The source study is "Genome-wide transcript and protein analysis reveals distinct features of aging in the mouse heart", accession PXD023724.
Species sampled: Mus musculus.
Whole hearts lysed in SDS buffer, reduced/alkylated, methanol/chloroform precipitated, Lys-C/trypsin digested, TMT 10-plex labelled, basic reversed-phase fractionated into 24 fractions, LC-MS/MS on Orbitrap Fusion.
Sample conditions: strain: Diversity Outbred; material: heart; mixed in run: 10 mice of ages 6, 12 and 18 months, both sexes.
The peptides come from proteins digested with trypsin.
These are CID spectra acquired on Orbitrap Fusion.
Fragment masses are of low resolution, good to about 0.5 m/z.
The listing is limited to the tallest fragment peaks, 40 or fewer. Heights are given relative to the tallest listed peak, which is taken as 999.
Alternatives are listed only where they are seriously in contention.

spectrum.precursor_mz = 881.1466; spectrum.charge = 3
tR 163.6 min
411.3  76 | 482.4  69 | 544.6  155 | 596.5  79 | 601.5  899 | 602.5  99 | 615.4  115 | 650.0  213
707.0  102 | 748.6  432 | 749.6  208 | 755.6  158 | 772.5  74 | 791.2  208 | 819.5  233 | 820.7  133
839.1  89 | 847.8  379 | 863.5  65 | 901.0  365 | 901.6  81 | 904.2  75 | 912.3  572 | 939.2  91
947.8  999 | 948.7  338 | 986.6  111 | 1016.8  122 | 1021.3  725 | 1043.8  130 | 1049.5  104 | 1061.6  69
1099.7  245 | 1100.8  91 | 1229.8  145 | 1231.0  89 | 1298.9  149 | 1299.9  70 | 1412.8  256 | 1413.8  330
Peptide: (tmt)-GTLEDQIIQANPALEAFGN(-nh3)AK(tmt) (confidence 75%)
Labelled peaks: 544.6 is y3+, 601.5 is y4+, 748.6 is y5+, 819.5 is y6+, 948.7 is y7+, 1061.6 is y8+, 1229.8 is y10+, 615.4 is y10++, 986.6 is b7+, 1099.7 is b8+, 1298.9 is b10+, 650.0 is b10++, 1412.8 is b11+, 707.0 is b11++, 755.6 is b12++, 791.2 is b13++, 847.8 is b14++, 912.3 is b15++, 947.8 is b16++, 1021.3 is b17++, 1049.5 is b18++, 749.6 is y5+ isotope, 820.7 is y6+ isotope, 1100.8 is b8+ isotope, 1231.0 is y10+ isotope, 1299.9 is b10+ isotope